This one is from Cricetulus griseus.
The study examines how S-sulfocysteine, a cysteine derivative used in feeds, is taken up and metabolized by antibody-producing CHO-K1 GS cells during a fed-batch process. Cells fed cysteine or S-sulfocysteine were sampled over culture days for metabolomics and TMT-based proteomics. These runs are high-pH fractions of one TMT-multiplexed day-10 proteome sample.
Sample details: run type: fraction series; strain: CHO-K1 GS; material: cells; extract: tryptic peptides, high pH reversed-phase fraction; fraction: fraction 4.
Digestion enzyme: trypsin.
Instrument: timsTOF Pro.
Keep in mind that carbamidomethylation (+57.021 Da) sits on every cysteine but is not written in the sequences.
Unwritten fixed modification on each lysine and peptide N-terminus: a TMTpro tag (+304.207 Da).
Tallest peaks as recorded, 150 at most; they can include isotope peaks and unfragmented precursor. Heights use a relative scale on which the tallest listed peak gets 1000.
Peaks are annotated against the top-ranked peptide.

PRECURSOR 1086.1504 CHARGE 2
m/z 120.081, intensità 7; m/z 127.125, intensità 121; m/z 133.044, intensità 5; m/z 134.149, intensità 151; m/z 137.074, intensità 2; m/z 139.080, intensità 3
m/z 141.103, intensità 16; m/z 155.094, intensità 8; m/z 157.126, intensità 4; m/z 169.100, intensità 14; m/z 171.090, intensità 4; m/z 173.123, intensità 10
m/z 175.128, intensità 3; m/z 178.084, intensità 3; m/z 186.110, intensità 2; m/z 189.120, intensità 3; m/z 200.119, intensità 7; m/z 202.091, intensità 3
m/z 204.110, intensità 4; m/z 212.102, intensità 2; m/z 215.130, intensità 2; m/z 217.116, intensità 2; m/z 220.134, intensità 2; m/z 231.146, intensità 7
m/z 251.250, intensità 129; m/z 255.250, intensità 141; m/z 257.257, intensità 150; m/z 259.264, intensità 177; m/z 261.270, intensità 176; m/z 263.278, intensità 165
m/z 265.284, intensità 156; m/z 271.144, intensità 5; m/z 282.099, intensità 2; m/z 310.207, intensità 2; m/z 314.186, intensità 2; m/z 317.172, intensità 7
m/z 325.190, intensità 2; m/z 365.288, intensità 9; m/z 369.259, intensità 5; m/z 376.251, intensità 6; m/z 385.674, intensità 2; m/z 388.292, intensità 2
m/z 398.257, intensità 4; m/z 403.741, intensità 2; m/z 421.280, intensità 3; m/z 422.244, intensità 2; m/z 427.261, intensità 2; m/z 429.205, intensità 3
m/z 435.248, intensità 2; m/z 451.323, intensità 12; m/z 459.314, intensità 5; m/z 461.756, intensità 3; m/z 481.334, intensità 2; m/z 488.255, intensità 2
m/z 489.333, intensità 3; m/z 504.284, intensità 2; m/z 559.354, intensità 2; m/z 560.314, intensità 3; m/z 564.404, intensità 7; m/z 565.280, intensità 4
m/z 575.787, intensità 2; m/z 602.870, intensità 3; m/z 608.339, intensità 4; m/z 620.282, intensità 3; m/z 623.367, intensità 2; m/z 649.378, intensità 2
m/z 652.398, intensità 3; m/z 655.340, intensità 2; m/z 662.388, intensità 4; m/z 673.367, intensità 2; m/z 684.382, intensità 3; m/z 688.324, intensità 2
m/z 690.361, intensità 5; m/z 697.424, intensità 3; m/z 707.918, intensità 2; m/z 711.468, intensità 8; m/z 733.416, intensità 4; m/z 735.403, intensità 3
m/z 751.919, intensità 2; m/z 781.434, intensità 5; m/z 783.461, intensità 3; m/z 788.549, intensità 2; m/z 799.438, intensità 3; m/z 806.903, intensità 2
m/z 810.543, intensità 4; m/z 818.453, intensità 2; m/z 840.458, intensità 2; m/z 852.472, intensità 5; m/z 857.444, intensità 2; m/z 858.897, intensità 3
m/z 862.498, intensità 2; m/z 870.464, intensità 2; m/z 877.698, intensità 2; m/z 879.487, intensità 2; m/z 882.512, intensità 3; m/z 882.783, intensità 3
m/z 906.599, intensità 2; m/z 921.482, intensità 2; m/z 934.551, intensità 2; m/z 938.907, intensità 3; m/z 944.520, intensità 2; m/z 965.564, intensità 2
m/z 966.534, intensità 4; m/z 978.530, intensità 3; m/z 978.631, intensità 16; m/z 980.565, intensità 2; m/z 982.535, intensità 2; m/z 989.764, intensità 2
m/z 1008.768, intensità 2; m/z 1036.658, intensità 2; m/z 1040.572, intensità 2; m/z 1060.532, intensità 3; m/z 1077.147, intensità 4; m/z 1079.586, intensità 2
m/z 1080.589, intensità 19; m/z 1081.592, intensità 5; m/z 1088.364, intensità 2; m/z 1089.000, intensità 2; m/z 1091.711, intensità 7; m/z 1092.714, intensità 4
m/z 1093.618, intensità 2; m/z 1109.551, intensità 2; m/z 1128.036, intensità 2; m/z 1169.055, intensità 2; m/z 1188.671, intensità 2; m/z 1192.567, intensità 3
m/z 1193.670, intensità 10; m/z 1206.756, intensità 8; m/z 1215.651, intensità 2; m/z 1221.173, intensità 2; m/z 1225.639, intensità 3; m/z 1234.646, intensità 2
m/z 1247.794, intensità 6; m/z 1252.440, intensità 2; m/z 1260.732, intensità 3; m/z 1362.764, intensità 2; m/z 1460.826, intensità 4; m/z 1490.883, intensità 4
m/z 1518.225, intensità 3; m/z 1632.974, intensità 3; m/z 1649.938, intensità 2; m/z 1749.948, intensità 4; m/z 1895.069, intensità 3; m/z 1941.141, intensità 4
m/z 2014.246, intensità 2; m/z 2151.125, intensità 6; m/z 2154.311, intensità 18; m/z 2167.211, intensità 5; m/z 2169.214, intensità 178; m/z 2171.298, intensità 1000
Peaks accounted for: 451.323 y1, 564.404 y2, 711.468 y3, 810.543 y4, 978.631 y6, 1091.711 y7, 1206.756 y8, 376.251 b1, 489.333 b2, 652.398 b3, 781.434 b4, 852.472 b5, 965.564 b6, 1080.589 b7, 1193.670 b8, 1460.826 b11, 1077.147 p-H2O^2, 2171.298 p, 120.081 imm F, 127.125 reporter, 134.149 reporter, 1081.592 b7 isotope, 1092.714 y7 isotope
First choice: ALYEALDLPAVFLK
Assignment confidence: 0.60
Alternative assignments: something unlisted (0.40)
Observed mass: 2170.286 Da